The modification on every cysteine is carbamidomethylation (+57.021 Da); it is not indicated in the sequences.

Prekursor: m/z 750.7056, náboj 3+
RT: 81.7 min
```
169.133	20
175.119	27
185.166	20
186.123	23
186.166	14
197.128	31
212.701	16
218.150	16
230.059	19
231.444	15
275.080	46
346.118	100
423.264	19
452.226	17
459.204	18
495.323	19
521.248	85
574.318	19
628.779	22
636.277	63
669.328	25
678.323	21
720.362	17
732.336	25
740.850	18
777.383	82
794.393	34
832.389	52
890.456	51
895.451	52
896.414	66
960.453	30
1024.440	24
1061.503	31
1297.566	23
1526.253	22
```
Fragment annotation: y1 = 175.12; y4 = 521.25; y5 = 636.28; y7 = 896.41; y8 = 1024.44; y11 = 1297.57; b2 = 275.08; b3 = 346.12; b4 = 459.20; y6-17 = 732.34; y8-64 = 960.45; y9-64 = 1061.50; int(PV-28) = 169.13; int(GK) = 186.12; int(PV) = 197.13
Top candidate: CNALGKPVITATQM[Oxidation]LDSMQR
Confidence in the match: highly likely, 90%
Modified residues: oxidation on M14
Chemical formula: C92H160N28O31S3
Calculated monoisotopic mass: 2249.0966 Da
Explained intensity: 52%
Protein's organism: Bacillus atrophaeus
Observed mass: 2249.095 Da
Residues whose order the peaks leave open: C1-N2, G5-I9, T10-T12, M14-L15, S17-Q19

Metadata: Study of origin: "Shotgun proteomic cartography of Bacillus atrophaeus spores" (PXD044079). Biological source: Bacillus atrophaeus ATCC 9372. Recorded for this sample: strain: ATCC 9372; material: spores; extract: SDS-PAGE single band, trypsin digest. The proteins had been digested by trypsin. Source instrument: Q Exactive HF.